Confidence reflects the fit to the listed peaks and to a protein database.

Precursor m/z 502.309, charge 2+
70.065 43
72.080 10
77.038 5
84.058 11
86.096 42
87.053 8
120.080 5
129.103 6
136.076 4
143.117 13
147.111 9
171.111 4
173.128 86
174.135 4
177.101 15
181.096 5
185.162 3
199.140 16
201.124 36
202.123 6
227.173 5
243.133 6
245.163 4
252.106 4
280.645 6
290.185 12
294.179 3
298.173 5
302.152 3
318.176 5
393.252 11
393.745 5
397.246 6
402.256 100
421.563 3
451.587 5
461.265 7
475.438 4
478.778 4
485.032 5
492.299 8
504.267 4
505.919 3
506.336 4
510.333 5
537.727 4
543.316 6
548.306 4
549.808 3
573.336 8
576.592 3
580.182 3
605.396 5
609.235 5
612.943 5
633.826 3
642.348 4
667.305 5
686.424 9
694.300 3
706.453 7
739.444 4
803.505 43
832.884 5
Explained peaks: 147.111 y1 +K, 294.179 y2 +F, 506.336 y4 +VL, 605.396 y5 +V, 706.453 y6 +T, 803.505 y7 +P, 402.256 y7++, 201.124 b2 +SL, 298.173 b3 +P, 129.103 y1-H2O, 393.252 y7-H2O++, 393.745 y7-NH3++, 173.128 a2, 397.246 int PTVV, 510.333 int PTVVL, 70.065 P immonium, 72.080 V immonium, 86.096 L/I immonium, 120.080 F immonium
Rank 1: SLPTVVLFK
How sure: confident, 98%
Modified residues: none
Elemental formula: C49H82N10O12
Matched intensity: 63%
Cleavages seen: 6 of 8
Protein match: Thioredoxin (trxA, A0A7L9GI18)

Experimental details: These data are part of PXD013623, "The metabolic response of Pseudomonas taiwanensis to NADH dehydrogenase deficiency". Organism of origin: Pseudomonas taiwanensis. enzyme=trypsin. MS used: 6550 iFunnel Q-TOF LC/MS.